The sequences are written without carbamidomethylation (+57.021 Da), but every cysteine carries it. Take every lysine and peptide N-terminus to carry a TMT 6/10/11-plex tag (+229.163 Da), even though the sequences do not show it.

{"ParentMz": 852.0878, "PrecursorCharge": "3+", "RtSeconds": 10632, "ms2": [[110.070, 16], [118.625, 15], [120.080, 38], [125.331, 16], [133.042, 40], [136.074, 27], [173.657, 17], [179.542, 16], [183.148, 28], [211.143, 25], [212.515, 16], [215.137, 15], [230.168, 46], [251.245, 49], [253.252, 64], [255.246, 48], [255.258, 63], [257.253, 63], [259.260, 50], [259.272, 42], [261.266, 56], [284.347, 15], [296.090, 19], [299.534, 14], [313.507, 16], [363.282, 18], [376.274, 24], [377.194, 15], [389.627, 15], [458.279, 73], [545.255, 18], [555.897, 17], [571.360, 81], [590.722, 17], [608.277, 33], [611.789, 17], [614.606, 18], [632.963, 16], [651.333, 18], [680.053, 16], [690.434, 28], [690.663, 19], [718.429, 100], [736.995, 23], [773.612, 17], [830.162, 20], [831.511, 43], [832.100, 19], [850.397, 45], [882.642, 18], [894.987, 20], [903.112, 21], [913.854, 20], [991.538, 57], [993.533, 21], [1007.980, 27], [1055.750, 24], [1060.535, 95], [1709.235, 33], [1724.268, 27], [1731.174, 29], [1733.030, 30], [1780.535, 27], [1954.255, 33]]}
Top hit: IDIFLCCNTQPIIEASSGMR, probability 0.90
Modified residues: only the fixed ones
Precursor error: -6.9 ppm
Matched intensity: 34%
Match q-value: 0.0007
Neutral mass: 2553.242 Da
Fragment matches: {"608.277": "y6", "850.397": "y8", "1060.535": "y10", "458.279": "b2", "571.360": "b3", "718.429": "b4", "831.511": "b5", "991.538": "b6", "690.434": "a4", "120.080": "F immonium", "133.042": "C(cam) immonium", "230.168": "tag ion"}

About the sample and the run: The analysed material came from Mytilus galloprovincialis. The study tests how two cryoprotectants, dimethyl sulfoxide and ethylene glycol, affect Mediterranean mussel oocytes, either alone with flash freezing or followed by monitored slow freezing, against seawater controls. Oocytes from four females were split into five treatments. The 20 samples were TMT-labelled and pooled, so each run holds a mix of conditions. Digestion enzyme: trypsin. Mass spectrometer used: LTQ Orbitrap Elite.